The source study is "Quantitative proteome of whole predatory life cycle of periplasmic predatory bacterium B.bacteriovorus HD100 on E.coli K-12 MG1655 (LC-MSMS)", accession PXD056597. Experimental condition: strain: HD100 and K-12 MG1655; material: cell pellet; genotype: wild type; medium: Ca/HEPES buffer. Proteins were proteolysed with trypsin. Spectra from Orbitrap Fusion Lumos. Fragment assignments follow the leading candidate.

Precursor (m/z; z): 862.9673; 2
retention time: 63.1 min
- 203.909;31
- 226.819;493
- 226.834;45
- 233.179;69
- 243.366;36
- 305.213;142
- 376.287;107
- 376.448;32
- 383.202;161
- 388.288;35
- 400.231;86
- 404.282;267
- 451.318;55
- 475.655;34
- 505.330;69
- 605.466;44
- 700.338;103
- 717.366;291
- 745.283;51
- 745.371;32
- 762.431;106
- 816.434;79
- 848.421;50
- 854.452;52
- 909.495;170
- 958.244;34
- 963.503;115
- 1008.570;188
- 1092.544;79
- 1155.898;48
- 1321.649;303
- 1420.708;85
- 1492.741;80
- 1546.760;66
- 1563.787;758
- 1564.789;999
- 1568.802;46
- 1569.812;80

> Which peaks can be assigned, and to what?
y3 (400.231), y6 (717.366), y7 (816.434), y8 (963.503), y9 (1092.544), y11 (1321.649), b1 (404.282), b2 (505.330), b4 (762.431), b5 (909.495), b6 (1008.570), y3-NH3 (383.202), y6-NH3 (700.338), a1 (376.287), precursor-NH3^2 (854.452), tag ion (305.213)

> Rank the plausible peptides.
  (tmtpro)-VTQEFVPGYPQR	0.99

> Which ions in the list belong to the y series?
y3, y6, y7, y8, y9 and y11.

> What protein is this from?
Uncharacterized protein (Bd2429, Q6MKG4), residues 362 to 373.